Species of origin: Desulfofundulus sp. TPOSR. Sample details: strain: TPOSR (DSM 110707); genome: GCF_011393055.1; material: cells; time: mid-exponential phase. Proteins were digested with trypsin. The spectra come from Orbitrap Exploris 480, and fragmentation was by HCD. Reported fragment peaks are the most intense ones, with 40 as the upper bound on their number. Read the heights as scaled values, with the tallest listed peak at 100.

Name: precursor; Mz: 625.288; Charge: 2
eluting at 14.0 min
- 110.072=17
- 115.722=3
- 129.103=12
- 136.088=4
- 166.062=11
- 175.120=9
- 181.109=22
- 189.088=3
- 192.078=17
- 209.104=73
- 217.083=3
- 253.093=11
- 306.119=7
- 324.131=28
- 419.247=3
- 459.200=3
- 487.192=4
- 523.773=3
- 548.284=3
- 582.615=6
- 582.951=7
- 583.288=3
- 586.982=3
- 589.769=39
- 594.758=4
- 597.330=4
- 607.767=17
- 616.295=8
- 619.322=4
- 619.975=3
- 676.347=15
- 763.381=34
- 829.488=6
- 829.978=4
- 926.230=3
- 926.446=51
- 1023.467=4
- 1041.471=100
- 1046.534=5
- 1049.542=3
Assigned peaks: y(1)+ 175.120; y(3)+ 419.247; y(4)+ 548.284; y(5)+ 619.322; y(6)+ 676.347; y(7)+ 763.381; y(8)+ 926.446; y(9)+ 1041.471; y(10)++ 589.769; b(2)+ 209.104; b(3)+ 324.131; b(4)+ 487.192; y(9)-H2O+ 1023.467; b(3)-H2O+ 306.119; a(2)+ 181.109; a(4)+ 459.200; internal HD 253.093; Imm-H 110.072
Top hit: AHDYSGAEIMR
Estimated confidence: 99%
Molecular formula: C52H80N16O18S
Monoisotopic mass: 1248.5557 Da
Share of listed intensity explained: 76%
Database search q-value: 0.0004
Specificity: one end was not made by the enzyme
Residues the ladder does not order: I9-M10